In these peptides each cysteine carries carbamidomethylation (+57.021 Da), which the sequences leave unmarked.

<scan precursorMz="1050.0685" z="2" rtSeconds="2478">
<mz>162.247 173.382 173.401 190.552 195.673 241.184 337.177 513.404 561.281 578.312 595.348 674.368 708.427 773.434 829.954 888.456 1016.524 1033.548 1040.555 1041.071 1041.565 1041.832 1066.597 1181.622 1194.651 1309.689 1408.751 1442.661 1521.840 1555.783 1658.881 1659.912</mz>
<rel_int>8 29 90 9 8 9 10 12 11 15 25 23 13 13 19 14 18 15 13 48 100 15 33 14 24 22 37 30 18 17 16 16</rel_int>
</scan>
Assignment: QALQHLVDQPAW[+3.9949]ITSFLK (confidence 40%)
Peak assignments:
m/z 595.348: y5
m/z 708.427: y6 +I
m/z 1066.597: y9 +PAW[+3.9949]
m/z 1194.651: y10 +Q
m/z 1309.689: y11 +D
m/z 1408.751: y12 +V
m/z 1521.840: y13 +L
m/z 1658.881: y14 +H
m/z 829.954: y14^2+
m/z 578.312: b5
m/z 1033.548: b9
m/z 561.281: b5-NH3
m/z 674.368: b6-NH3
m/z 773.434: b7-NH3
m/z 888.456: b8-NH3
m/z 1016.524: b9-NH3
m/z 1041.071: prec-H2O^2+
m/z 1041.565: prec-NH3^2+

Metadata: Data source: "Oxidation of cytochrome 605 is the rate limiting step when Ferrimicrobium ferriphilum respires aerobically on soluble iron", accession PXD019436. Sample source (organism): Ferrimicrobium acidiphilum DSM 19497. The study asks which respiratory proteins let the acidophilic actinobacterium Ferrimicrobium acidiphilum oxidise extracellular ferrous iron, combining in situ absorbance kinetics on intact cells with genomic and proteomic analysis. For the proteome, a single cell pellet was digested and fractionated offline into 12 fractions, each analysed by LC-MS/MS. Experimental condition: run type: fraction series; strain: DSM 19497; material: cells; fraction: basic reverse phase fraction 05. The proteins were cleaved with trypsin. Setup: Orbitrap Fusion, HCD.